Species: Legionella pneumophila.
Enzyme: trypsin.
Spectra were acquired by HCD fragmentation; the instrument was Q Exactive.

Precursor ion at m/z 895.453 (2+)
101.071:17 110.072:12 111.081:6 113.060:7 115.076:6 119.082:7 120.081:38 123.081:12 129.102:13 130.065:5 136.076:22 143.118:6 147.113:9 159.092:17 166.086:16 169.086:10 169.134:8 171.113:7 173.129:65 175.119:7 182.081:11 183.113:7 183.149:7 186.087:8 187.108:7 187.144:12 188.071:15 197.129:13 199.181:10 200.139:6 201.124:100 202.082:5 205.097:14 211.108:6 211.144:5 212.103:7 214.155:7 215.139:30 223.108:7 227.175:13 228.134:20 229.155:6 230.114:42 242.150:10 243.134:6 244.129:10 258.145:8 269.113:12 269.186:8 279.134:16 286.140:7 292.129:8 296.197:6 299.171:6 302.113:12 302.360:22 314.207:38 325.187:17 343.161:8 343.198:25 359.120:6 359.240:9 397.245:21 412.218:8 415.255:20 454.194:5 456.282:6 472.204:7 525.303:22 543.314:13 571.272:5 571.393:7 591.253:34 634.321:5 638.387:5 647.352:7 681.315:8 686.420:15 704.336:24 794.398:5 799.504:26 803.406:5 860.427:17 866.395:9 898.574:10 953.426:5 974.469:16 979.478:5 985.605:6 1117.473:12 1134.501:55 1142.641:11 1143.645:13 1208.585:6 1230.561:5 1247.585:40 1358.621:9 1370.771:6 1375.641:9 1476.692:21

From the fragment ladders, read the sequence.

For the precursor at m/z 895.453 in charge state 2+, the neutral mass is 1788.891 Da.

y series, C-terminal residue first, counted from water plus a proton (19.018):
y1 182.081: +163.063 = Y
y2 269.113: +87.032 = S
y4 454.194: +185.081 = a gap consistent with A + N, or G + Q
y5 591.253: +137.059 = H
y6 704.336: +113.083 = L/I
y7 803.406: +99.070 = V
y8 860.427: +57.021 = G
y9 974.469: +114.042 = N
y10 1134.501: +160.032 = C(+57.02)
y11 1247.585: +113.084 = L/I
y12 1375.641: +128.056 = Q
y13 1476.692: +101.051 = T
Step from the final y ion to the whole peptide (MH+): 313.21 = an unresolved gap

b ladder (N-terminus first), start = proton (1.007):
b2 201.124: +200.117 = a gap consistent with L/I + S, or T + V
b3 314.207: +113.083 = L/I
b4 415.255: +101.048 = T
b5 543.314: +128.059 = Q

The steps fix [200.117]LTQLC(cam)NGVLH[185.081]SY, where a mass stands for residues that they leave open. Each L may be isoleucine.

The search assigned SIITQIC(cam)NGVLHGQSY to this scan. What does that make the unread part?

200.117 Da is SI, whose residues add up to 200.116.
185.081 Da is GQ, whose residues add up to 185.080.
The whole peptide comes to 1788.883 Da, against 1788.891 measured.

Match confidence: 99%
Assignments: y1+ 182.08 | y2+ 269.11 | y4+ 454.19 | y5+ 591.25 | y6+ 704.34 | y7+ 803.41 | y8+ 860.43 | y9+ 974.47 | y10+ 1134.50 | y11+ 1247.59 | y12+ 1375.64 | y13+ 1476.69 | b2+ 201.12 | b3+ 314.21 | b4+ 415.26 | b5+ 543.31 | y10-NH3+ 1117.47 | y11-NH3+ 1230.56 | y12-NH3+ 1358.62 | b2-H2O+ 183.11 | b3-H2O+ 296.20 | b4-H2O+ 397.25 | b5-H2O+ 525.30 | b6-H2O+ 638.39 | a2+ 173.13 | int(GQ) 186.09 | int(IT-CO) 187.14 | int(IT-H2O) 197.13 | int(II-CO) 199.18 | int(TQ-H2O) 212.10 | int(QI-CO) 214.16 | int(IT) 215.14 | int(II) 227.18 | int(TQ) 230.11 | int(QI) 242.15 | int(ITQ-H2O) 325.19 | int(ITQ) 343.20 | int(IITQ) 456.28 | Imm-Q 101.07 | Imm-H 110.07 | Imm-Y 136.08